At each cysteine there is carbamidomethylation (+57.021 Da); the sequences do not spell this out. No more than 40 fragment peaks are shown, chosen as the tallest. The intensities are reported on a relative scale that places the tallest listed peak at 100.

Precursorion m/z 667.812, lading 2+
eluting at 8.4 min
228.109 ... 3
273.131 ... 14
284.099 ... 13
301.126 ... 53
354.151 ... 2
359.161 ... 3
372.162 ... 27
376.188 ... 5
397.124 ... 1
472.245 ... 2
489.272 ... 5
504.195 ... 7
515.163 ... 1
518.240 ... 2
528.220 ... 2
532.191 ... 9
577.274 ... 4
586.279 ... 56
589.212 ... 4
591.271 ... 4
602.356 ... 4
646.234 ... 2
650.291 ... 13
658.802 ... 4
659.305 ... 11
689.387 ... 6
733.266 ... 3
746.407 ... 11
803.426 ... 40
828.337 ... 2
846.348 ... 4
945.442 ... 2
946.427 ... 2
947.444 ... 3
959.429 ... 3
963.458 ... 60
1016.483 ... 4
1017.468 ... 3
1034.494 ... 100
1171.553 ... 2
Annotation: 1034.494 is y10+ | 963.458 is y9+ | 586.279 is y11++ | 301.126 is b2+ | 803.426 is y8+ | 372.162 is b3+ | 273.131 is a2+ | 746.407 is y7+ | 532.191 is b4+ | 504.195 is a4+ | 689.387 is y6+ | 376.188 is y3+ | 489.272 is y4+ | 658.802 is precursor-H2O++ | 577.274 is y11-H2O++ | 846.348 is b8+ | 602.356 is y5+ | 589.212 is b5+ | 1016.483 is y10-H2O+ | 733.266 is b7+ | 959.429 is b9+ | 1017.468 is y10-NH3+ | 359.161 is y3-NH3+ | 472.245 is y4-NH3+ | 945.442 is y9-H2O+ | 828.337 is b8-H2O+ | 646.234 is b6+ | 354.151 is b3-H2O+ | 946.427 is y9-NH3+ | 1171.553 is y11+
Assignment: YHACGGSLLNSR 99%
PTMs: only the fixed ones
Calculated monoisotopic mass: 1333.6197 Da
Precursor neutral mass: 1333.609 Da

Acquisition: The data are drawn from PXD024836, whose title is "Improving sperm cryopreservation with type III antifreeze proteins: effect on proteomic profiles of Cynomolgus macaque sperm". Conditions of this sample: organism: Macaca fascicularis; material: sperm. The peptides come from proteins digested with trypsin. The spectra were recorded on timsTOF Pro.